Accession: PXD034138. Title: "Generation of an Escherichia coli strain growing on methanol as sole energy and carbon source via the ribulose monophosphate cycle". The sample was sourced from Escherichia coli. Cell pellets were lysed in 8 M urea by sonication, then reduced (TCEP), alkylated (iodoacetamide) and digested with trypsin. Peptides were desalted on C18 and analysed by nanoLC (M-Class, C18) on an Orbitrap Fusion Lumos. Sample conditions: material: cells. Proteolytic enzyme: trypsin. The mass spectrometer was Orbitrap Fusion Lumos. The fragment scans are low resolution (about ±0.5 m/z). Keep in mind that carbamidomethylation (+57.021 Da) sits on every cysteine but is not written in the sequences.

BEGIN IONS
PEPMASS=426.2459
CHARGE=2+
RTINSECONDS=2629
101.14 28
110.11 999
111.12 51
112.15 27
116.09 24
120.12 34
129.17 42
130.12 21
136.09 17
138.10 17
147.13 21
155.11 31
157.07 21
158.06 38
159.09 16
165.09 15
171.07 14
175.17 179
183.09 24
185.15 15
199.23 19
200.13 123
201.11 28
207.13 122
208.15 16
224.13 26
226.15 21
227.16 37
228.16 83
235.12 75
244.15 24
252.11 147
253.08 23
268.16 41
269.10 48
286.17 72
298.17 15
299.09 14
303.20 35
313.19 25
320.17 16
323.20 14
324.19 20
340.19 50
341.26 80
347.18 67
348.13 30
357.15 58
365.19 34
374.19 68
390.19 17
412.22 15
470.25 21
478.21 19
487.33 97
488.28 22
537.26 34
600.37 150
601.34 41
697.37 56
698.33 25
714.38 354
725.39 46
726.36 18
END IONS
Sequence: HNLLAQR
Assignment confidence: 0.99
Close rivals: -
Modifications: none | Error: -0.1 ppm | Share of listed intensity explained: 40% | Neutral mass: 850.477 Da
Identified fragments: 157.07 = y1-18 | 158.06 = y1-17 | 175.17 = y1 | 224.13 = a2 | 235.12 = b2-17 | 244.15 = y4(2+) | 252.11 = b2 | 286.17 = y2-17 | 303.20 = y2 | 347.18 = b3-18 | 357.15 = y3-17 | 365.19 = b3 | 374.19 = y3 | 470.25 = y4-17 | 487.33 = y4 | 488.28 = y4 iso1 | 600.37 = y5 | 601.34 = y5 iso1 | 697.37 = y6-17 | 698.33 = y6-17 iso1 | 714.38 = y6